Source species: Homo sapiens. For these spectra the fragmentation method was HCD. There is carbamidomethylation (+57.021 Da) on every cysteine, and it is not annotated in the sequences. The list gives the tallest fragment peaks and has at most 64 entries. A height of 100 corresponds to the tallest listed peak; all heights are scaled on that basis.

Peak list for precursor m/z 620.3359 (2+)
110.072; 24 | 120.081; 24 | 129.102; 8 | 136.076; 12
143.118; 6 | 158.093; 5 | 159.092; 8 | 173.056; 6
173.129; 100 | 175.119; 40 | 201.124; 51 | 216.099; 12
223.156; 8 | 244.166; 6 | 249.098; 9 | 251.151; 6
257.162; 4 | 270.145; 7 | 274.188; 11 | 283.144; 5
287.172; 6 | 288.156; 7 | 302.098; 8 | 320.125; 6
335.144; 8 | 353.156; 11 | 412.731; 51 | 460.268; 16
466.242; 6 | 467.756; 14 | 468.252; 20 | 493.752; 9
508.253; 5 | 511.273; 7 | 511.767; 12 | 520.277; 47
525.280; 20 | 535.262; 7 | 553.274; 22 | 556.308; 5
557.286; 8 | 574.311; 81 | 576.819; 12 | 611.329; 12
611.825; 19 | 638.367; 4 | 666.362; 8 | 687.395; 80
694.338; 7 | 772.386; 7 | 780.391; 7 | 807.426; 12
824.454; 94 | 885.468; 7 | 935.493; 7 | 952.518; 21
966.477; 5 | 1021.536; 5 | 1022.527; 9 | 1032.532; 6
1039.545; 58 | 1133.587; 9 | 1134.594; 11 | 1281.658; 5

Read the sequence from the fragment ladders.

Precursor at m/z 620.3359 and 2+, hence neutral mass 1238.657 Da.

Take water plus a proton (19.018) as the start and read the y series from the C-terminus:
y1 175.119: +156.101 = R
y2 274.188: +99.069 = V
y3 460.268: +186.080 = W
y4 574.311: +114.043 = N
y5 687.395: +113.084 = L/I
y6 824.454: +137.059 = H
y7 952.518: +128.064 = Q
y8 1039.545: +87.027 = S
From the final y ion to the full peptide (MH+): 200.12 = a gap that may be L/I + S, or T + V (this step gives no order)

Reading from the N-terminal end, the b series starts at a proton (1.007):
b2 201.124: +200.117 = a gap that may be L/I + S, or T + V (this step gives no order)
b3 288.156: +87.032 = S
b5 553.274: +265.118 = a gap that may be H + Q (this step gives no order)
b6 666.362: +113.088 = L/I
b8 966.477: +300.115 = a gap that may be H + Y, or N + W (this step gives no order)
Taking water and the last b ion from MH+ leaves 255.18 = a gap that may be R + V (this step gives no order)

The steps fix <gap 200.117>SQHLNWVR, where a mass stands for residues that they leave open. Each L may be isoleucine.

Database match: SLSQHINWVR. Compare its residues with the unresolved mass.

The gap of 200.117 is SL, calculated 200.116.
Peptide mass: 1238.652 Da (calculated).

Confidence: 99%
Fragment matches: 175.119 is y1; 274.188 is y2; 460.268 is y3; 574.311 is y4; 687.395 is y5; 824.454 is y6; 412.731 is y6 2+; 952.518 is y7; 1039.545 is y8; 520.277 is y8 2+; 576.819 is y9 2+; 201.124 is b2; 288.156 is b3; 553.274 is b5; 666.362 is b6; 966.477 is b8; 158.093 is y1-NH3; 257.162 is y2-NH3; 557.286 is y4-NH3; 807.426 is y6-NH3; 935.493 is y7-NH3; 468.252 is y7-NH3 2+; 1021.536 is y8-H2O; 1022.527 is y8-NH3; 511.273 is y8-H2O 2+; 511.767 is y8-NH3 2+; 270.145 is b3-H2O; 535.262 is b5-H2O; 173.129 is a2; 525.280 is a5; 638.367 is a6; 611.329 is precursor-H2O 2+; 611.825 is precursor-NH3 2+; 216.099 is int SQ; 223.156 is int HI-CO; 251.151 is int HI; 335.144 is int SQH-H2O; 353.156 is int SQH; 466.242 is int LSQH; 110.072 is imm(H); 159.092 is imm(W)